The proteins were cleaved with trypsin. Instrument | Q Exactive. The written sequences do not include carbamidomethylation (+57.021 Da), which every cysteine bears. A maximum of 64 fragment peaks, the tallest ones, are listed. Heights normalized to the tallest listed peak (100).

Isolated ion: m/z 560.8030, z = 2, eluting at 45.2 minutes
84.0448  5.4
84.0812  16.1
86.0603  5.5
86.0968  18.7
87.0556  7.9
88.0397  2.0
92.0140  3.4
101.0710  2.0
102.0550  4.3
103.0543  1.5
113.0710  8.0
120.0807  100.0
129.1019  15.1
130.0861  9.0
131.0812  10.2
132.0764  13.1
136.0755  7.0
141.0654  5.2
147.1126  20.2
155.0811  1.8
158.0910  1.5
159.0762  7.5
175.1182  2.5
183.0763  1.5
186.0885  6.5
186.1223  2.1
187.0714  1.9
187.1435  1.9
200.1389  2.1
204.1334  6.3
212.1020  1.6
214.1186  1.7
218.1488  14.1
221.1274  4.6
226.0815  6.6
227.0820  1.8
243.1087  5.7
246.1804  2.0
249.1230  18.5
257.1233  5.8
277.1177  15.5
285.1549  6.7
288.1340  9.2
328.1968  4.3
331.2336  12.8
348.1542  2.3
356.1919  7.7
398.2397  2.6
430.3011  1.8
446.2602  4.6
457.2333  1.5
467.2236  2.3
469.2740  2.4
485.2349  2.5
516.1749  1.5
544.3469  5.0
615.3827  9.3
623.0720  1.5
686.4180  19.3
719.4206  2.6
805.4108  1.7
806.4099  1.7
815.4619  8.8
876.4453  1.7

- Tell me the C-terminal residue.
  Lysine, written K.

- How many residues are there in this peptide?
  Length: 11 residues.

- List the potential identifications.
  GTFEAANVIAK
Certainty: 99%

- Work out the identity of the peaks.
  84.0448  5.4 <imm(E-H2O)>
84.0812  16.1 <imm(K-NH3)>
86.0603  5.5 <n/a>
86.0968  18.7 <imm(L/I)>
87.0556  7.9 <imm(N)>
88.0397  2.0 <n/a>
92.0140  3.4 <n/a>
101.0710  2.0 <n/a>
102.0550  4.3 <imm(E)>
103.0543  1.5 <n/a>
113.0710  8.0 <n/a>
120.0807  100.0 <imm(F)>
129.1019  15.1 <y1-H2O>
130.0861  9.0 <y1-NH3>
131.0812  10.2 <a2>
132.0764  13.1 <n/a>
136.0755  7.0 <n/a>
141.0654  5.2 <b2-H2O>
147.1126  20.2 <y1>
155.0811  1.8 <n/a>
158.0910  1.5 <int(AN-CO)>
159.0762  7.5 <b2>
175.1182  2.5 <n/a>
183.0763  1.5 <n/a>
186.0885  6.5 <int(AN)>
186.1223  2.1 <int(NV-CO)>
187.0714  1.9 <n/a>
187.1435  1.9 <n/a>
200.1389  2.1 <y2-H2O>
204.1334  6.3 <n/a>
212.1020  1.6 <n/a>
214.1186  1.7 <int(NV)>
218.1488  14.1 <y2>
221.1274  4.6 <int(TF-CO)>
226.0815  6.6 <n/a>
227.0820  1.8 <n/a>
243.1087  5.7 <n/a>
246.1804  2.0 <n/a>
249.1230  18.5 <int(TF)>
257.1233  5.8 <int(AAN)>
277.1177  15.5 <int(FE)>
285.1549  6.7 <int(ANV)>
288.1340  9.2 <b3-H2O>
328.1968  4.3 <n/a>
331.2336  12.8 <y3>
348.1542  2.3 <int(FEA)>
356.1919  7.7 <int(AANV)>
398.2397  2.6 <int(ANVI)>
430.3011  1.8 <y4>
446.2602  4.6 <n/a>
457.2333  1.5 <n/a>
467.2236  2.3 <n/a>
469.2740  2.4 <n/a>
485.2349  2.5 <n/a>
516.1749  1.5 <n/a>
544.3469  5.0 <y5>
615.3827  9.3 <y6>
623.0720  1.5 <n/a>
686.4180  19.3 <y7>
719.4206  2.6 <n/a>
805.4108  1.7 <n/a>
806.4099  1.7 <n/a>
815.4619  8.8 <y8>
876.4453  1.7 <n/a>

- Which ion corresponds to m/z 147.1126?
  The ion y1 gives the peak at m/z 147.1126; it corresponds to the last residue (K), charge 1+.

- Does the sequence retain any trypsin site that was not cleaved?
  No missed cleavages.

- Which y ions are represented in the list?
  y1, y2, y3, y4, y5, y6, y7 and y8.